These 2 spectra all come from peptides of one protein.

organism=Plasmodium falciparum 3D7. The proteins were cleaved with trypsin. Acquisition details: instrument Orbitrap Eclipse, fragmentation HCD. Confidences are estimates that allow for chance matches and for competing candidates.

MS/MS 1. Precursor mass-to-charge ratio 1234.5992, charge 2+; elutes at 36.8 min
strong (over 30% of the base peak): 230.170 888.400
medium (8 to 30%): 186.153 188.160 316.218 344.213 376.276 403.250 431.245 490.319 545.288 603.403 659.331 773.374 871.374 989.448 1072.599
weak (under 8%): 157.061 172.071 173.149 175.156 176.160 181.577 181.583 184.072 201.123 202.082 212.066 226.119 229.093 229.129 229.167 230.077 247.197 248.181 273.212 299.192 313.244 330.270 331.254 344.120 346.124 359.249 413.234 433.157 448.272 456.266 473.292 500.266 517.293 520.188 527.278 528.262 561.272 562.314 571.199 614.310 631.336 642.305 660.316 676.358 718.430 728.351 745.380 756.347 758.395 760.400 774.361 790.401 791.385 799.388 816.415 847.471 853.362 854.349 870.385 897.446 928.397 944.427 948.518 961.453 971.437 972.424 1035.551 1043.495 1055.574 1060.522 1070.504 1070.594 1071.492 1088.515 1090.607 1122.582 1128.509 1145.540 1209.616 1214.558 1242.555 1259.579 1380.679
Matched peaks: internal GN at 172.071, internal SN-H2O at 184.072, internal TV at 201.123, internal SN at 202.082, internal NN at 229.093, internal ND at 230.077, whole tag at 230.170, a1+ at 316.218, internal NND at 344.120, b1+ at 344.213, internal TED at 346.124, y1-NH3+ at 359.249, y1+ at 376.276, a2+ at 403.250, b2-H2O+ at 413.234, b2+ at 431.245, internal STED at 433.157, y2-NH3+ at 473.292, y2+ at 490.319, a3+ at 517.293, b3-H2O+ at 527.278, b3-NH3+ at 528.262, b3+ at 545.288, y3+ at 603.403, a4+ at 631.336, b4-NH3+ at 642.305, b4+ at 659.331, y4+ at 718.430, a5+ at 745.380, b5-NH3+ at 756.347, b5+ at 773.374, y5+ at 847.471, b6-H2O+ at 870.385, b6-NH3+ at 871.374, b6+ at 888.400, y6+ at 948.518, a7+ at 961.453, b7-H2O+ at 971.437, b7-NH3+ at 972.424, b7+ at 989.448, y7+ at 1035.551, a8+ at 1060.522, b8-H2O+ at 1070.504, b8-NH3+ at 1071.492, b8+ at 1088.515, y8+ at 1122.582, b9-NH3+ at 1128.509, b9+ at 1145.540, y9+ at 1209.616, b10-NH3+ at 1242.555, b10+ at 1259.579, y11+ at 1380.679
Shortlist:
- [+229.1629]-NSNNNDTVGNSSSTEDINK[+229.1629] (very high, 99%)

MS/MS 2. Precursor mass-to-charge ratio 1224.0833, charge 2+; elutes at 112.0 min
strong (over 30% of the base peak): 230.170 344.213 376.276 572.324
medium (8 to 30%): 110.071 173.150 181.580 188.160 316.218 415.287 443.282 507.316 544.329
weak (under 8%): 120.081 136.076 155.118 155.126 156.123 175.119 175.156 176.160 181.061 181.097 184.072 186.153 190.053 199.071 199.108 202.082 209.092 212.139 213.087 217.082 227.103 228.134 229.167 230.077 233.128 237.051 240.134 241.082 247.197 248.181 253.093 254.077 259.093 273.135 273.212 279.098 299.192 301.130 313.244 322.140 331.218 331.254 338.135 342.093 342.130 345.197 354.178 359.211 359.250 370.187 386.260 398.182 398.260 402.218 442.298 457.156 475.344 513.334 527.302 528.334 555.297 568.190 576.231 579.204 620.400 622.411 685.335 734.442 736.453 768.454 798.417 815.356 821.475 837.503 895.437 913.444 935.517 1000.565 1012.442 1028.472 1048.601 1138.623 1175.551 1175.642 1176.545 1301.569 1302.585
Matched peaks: F immonium at 120.081, internal NS-H2O at 184.072, internal EP-CO at 199.108, internal NS at 202.082, internal EP-H2O at 209.092, internal EP at 227.103, internal LN at 228.134, whole tag at 230.170, a1+ at 316.218, internal PED at 342.130, b1+ at 344.213, y1-NH3+ at 359.250, y1+ at 376.276, a2+ at 415.287, b2+ at 443.282, internal PEDD at 457.156, y2+ at 507.316, a3+ at 544.329, b3-NH3+ at 555.297, b3+ at 572.324, y3+ at 620.400, y4+ at 734.442, b5+ at 798.417, y5+ at 821.475, b6-H2O+ at 895.437, b6+ at 913.444, y6+ at 935.517, b7+ at 1028.472, y7+ at 1048.601, b8+ at 1175.551, b8+ iso1 at 1176.545
Shortlist:
- [+229.1629]-NVEPEDDFGS[+79.9663]LNSNIMK[+229.1629] (very high, 99%)

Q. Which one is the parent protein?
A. GYF domain-containing protein (PF3D7_0604500, C6KSP3).